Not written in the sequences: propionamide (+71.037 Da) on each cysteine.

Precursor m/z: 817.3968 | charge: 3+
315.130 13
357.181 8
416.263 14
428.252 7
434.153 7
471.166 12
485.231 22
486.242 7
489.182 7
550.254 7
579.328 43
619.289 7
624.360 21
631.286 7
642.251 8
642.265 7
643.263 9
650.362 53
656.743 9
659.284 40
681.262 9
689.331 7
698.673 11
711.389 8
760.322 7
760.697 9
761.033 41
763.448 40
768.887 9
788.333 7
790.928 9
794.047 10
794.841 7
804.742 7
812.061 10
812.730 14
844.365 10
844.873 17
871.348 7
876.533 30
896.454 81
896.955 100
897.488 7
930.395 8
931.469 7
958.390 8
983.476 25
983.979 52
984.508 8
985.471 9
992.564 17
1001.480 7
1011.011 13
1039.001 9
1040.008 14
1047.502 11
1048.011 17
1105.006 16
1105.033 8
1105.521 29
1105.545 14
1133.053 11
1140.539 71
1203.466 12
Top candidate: AVADQCPDSACKQDLLAYLQR
Confidence: 0.99
Modifications: only the fixed ones
Monoisotopic mass: 2449.1730 Da
Precursor mass error: -1.8 ppm
Matched intensity: 66%
Backbone bonds with an ion: 14 of 20
Source protein: Catenin alpha-2 (CTNNA2, P26232)
Taxon: Homo sapiens
Residues the ladder does not order: A1-V2, P7-D8, K12-D14, L19-R21
Fragment annotation: 416.263 [y_3]; 579.328 [y_4]; 650.362 [y_5]; 763.448 [y_6]; 876.533 [y_7]; 624.360 [y_10++]; 711.389 [y_11++]; 896.454 [y_15++]; 983.476 [y_16++]; 1047.502 [y_17++]; 1105.033 [y_18++]; 1140.539 [y_19++]; 760.697 [y_19+++]; 357.181 [b_4]; 485.231 [b_5]; 659.284 [b_6]; 871.348 [b_8]; 958.390 [b_9]; 1203.466 [b_11]; 844.365 [b_15++]; 1039.001 [y_17-NH3++]; 642.251 [b_6-NH3]; 631.286 [a_6]; 930.395 [a_9]; 315.130 [ADQ internal]; 844.873 [b_15++ iso1]; 896.955 [y_15++ iso1]; 983.979 [y_16++ iso1]; 1048.011 [y_17++ iso1]

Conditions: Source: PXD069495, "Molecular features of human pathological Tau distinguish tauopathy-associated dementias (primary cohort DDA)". Taxonomy: Homo sapiens. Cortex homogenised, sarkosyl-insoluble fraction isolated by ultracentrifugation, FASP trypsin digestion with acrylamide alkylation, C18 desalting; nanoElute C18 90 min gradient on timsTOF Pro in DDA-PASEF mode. Sample conditions: material: cerebral cortex; clinical group: Alzheimer disease; extract: sarkosyl-insoluble fraction. The sample was digested using trypsin. Note that the instrument was timsTOF Pro.